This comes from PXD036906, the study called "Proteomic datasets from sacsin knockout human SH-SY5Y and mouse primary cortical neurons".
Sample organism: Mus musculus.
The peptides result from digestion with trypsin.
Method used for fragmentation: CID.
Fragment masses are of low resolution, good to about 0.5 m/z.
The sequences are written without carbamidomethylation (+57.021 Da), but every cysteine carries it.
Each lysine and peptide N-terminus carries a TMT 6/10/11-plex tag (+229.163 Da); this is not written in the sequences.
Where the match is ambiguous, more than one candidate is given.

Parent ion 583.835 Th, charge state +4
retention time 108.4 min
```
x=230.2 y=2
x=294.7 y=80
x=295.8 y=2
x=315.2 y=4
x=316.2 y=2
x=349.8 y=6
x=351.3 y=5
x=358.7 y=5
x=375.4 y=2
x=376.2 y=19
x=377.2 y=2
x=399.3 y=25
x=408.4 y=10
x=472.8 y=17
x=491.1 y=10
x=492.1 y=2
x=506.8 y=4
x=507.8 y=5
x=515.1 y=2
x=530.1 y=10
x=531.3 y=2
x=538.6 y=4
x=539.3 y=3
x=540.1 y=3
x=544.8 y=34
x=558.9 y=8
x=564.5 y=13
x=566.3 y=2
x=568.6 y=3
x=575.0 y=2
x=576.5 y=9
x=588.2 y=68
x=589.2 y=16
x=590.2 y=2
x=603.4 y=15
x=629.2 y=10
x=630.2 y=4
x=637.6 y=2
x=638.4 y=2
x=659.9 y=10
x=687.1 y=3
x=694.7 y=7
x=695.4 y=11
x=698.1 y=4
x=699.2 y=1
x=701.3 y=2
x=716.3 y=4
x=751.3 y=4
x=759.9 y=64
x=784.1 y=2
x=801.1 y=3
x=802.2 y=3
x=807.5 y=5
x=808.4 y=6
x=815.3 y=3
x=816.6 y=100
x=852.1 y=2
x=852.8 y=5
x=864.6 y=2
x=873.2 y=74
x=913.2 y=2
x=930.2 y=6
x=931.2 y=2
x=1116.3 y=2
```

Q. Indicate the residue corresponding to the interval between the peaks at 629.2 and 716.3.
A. The interval measures 87.1 and matches serine (S), residue mass 87.0.

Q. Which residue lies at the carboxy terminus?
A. Lysine [K].

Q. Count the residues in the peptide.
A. 17 amino acid residues.

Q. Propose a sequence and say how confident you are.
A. QTAVSVENFIAELLPDK [0.99]

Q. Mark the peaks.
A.
376.2	y1 +K
491.1	y2 +D
588.2	y3 +P
294.7	y3^2
701.3	y4 +L
351.3	y4^2
507.8	y7^2 +AEL
564.5	y8^2 +I
629.2	b4
716.3	b5 +S
815.3	b6 +V
603.4	b9^2 +ENF
659.9	b10^2 +I
816.6	b13^2 +AEL
873.2	b14^2 +L
530.1	b3 or b8^2
759.9	b12^2 or y11^2
377.2	y1 13C
492.1	y2 13C
589.2	y3 13C
630.2	b4 13C